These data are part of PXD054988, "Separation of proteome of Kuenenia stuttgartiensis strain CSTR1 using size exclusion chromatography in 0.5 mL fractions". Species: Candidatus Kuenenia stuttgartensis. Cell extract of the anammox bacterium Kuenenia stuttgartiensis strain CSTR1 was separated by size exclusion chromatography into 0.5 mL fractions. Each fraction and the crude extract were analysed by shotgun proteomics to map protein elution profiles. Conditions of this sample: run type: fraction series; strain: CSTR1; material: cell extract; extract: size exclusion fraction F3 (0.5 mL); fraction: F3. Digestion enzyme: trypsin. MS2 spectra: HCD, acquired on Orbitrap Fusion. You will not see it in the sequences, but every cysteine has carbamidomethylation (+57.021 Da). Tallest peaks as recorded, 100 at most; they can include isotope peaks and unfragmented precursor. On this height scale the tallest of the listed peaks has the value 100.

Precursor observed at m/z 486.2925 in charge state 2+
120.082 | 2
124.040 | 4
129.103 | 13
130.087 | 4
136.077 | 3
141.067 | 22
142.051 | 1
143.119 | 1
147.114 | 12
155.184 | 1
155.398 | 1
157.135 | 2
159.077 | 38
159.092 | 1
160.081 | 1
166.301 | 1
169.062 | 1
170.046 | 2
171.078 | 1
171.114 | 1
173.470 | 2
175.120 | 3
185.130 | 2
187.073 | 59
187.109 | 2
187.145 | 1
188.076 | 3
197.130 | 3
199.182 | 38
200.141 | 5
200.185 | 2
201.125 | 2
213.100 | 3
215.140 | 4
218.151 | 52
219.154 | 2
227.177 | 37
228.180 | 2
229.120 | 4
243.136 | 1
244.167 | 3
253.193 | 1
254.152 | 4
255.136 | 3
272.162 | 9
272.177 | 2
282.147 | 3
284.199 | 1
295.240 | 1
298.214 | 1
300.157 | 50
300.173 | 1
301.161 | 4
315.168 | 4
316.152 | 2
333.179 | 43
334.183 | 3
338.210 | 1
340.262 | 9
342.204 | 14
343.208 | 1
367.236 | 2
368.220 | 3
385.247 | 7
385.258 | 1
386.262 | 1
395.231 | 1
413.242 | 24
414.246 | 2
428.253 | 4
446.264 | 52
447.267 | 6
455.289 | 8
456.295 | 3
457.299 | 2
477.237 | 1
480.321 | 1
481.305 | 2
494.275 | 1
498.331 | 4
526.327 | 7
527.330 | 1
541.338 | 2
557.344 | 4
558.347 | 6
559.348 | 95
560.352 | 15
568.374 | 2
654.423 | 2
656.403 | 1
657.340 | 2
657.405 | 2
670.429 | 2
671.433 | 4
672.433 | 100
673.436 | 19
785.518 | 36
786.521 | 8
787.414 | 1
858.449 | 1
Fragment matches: y1 +K (147.114), y2 +A (218.151), y3 +D (333.179), y4 +I (446.264), y5 +I (559.348), y6 +L (672.433), y7 +I (785.518), b2 +GE (187.073), b3 +I (300.157), b4 +L (413.242), b5 +I (526.327), y1-18 (129.103), y1-17 (130.087), y2-18 (200.141), y2-17 (201.125), y3-18 (315.168), y3-17 (316.152), y4-18 (428.253), y5-18 (541.338), y6-18 (654.423), b2-18 (169.062), b3-18 (282.147), b4-18 (395.231), a2 (159.077), a3 (272.162), a4 (385.247), a5 (498.331), internal IL-28 (199.182), internal EI-28 (215.140), internal IL (227.177), internal ID (229.120), internal EI (243.136), internal ILI (340.262), internal IID (342.204), internal LIID (455.289), a2 M+1 (160.081), b2 M+1 (188.076), internal IL-28 M+1 (200.185), y2 M+1 (219.154), internal IL M+1 (228.180), b3 M+1 (301.161), y3 M+1 (334.183), internal IID M+1 (343.208), b4 M+1 (414.246), y4 M+1 (447.267), internal LIID M+1 (456.295), internal LIID M+2 (457.299), b5 M+1 (527.330), y5 M+1 (560.352), y6 M+1 (673.436), y7 M+1 (786.521)
Peptide candidates:
1) GEILIIDAK [high]
Formula: C44H78N10O14
Monoisotopic mass: 970.5699 Da
Error: +0.6 ppm
Bonds covered: 7 of 8
Species: Kuenenia stuttgartiensis
Measured neutral mass: 970.570 Da
Stretches of unproven order: G1-E2